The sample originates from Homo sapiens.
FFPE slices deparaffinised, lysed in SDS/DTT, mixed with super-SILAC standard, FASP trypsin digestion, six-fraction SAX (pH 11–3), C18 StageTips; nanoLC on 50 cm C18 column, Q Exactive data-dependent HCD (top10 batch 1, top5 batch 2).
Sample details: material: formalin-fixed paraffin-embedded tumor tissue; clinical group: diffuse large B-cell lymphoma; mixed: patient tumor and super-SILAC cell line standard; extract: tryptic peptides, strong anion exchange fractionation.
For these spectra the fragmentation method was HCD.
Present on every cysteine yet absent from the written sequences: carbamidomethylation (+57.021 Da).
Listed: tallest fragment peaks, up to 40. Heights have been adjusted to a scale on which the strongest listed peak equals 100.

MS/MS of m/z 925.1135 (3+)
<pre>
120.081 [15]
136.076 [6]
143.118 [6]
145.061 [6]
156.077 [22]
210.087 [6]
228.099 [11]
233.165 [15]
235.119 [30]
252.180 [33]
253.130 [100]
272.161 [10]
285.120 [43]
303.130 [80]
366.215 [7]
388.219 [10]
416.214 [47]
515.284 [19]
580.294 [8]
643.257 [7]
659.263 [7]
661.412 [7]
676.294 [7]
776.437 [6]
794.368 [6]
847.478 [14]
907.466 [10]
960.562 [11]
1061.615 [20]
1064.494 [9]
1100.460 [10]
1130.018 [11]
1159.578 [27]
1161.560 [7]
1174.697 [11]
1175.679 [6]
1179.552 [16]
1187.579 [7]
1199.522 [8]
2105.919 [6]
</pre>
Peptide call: (carb)-TTGIVMDSGDGVTHTVPIYEGYALPH (good, 90%)
PTMs: carbamylation on the N-terminus
Monoisotopic mass: 2772.3065 Da
Mass error: +4.4 ppm
Share of listed intensity explained: 67%
Bonds covered: 9 of 25
Residues whose order the peaks leave open: T2-G3, D7-V16, P17-A23
Ion assignments: y(1) at 156.077, y(2) at 253.130, y(3) at 366.215, y(10) at 1159.578, y(10)^2 at 580.294, y(20)^2 at 1064.494, y(21)^2 at 1130.018, y(22)^2 at 1179.552, b(1) at 145.061, b(3) at 303.130, b(4) at 416.214, b(5) at 515.284, y(2)-18 at 235.119, b(2)-18 at 228.099, b(3)-18 at 285.120, a(4) at 388.219, int(TGI) at 272.161, Y immonium at 136.076